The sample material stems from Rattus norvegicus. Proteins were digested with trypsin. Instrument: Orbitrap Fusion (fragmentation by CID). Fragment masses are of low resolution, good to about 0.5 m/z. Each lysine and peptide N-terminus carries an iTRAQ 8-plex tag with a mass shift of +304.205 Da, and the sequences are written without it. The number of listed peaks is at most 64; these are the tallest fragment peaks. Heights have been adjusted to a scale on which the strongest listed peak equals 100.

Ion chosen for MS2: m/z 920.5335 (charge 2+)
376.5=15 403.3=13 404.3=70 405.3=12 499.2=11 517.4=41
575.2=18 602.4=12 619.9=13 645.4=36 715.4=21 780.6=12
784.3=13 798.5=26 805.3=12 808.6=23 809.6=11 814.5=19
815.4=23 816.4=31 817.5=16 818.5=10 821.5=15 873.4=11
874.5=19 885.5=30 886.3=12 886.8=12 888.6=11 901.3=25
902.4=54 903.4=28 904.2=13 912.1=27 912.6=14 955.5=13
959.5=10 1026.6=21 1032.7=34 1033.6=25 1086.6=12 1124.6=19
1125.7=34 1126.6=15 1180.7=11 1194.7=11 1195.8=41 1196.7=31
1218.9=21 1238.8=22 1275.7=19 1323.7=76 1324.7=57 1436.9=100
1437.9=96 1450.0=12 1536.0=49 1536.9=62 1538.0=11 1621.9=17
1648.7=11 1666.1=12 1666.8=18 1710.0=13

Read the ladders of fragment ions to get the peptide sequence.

Charge 2+ and m/z 920.5335 put the neutral mass of the precursor at 1839.052 Da.

Starting from water plus a proton (19.018), the y series reads from the C-terminus:
y? 602.4: +583.4 = a gap, left open
y? 715.4: +113.0 = L/I
y? 814.5: +99.1 = V
y? 885.5: +71.0 = A
y? 1032.7: +147.2 = F
y? 1195.8: +163.1 = Y
y? 1323.7: +127.9 = Q
y? 1436.9: +113.2 = L/I
Remainder from the last y ion to MH+: 403.2 = V with the terminal +304.21

Series: b; read from: N-terminus; start: a proton (1.007):
b1 404.3: +403.3 = V with the terminal +304.21
b2 517.4: +113.1 = L/I
b3 645.4: +128.0 = Q
b4 808.6: +163.2 = Y
b5 955.5: +146.9 = F
b6 1026.6: +71.1 = A
b7 1125.7: +99.1 = V
b8 1238.8: +113.1 = L/I
b? 1666.1: +427.3 = a gap, left open
From the last b ion to the whole peptide (MH+ - H2O): 155.9 = R

So far the sequence reads VLQYFAVL<gap 427.3>R, with masses in place of the unread parts. Any L could be I.

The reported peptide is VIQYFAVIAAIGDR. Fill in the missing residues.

AAIGD weighs 427.207, for the gap of 427.3.
Calculated mass 1839.056 Da; observed 1839.052 Da.

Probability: 99%
Marked peaks: 376.5 is a1 | 404.3 is b1 | 405.3 is b1 13C | 517.4 is b2 | 602.4 is y6 | 645.4 is b3 | 715.4 is y7 | 780.6 is a4 | 808.6 is b4 | 809.6 is b4 13C | 814.5 is y8 | 885.5 is y9 | 886.3 is y9 13C | 955.5 is b5 | 1026.6 is b6 | 1032.7 is y10 | 1033.6 is y10 13C | 1125.7 is b7 | 1126.6 is b7 13C | 1195.8 is y11 | 1196.7 is y11 13C | 1238.8 is b8 | 1323.7 is y12 | 1324.7 is y12 13C | 1436.9 is y13 | 1437.9 is y13 13C | 1666.1 is b13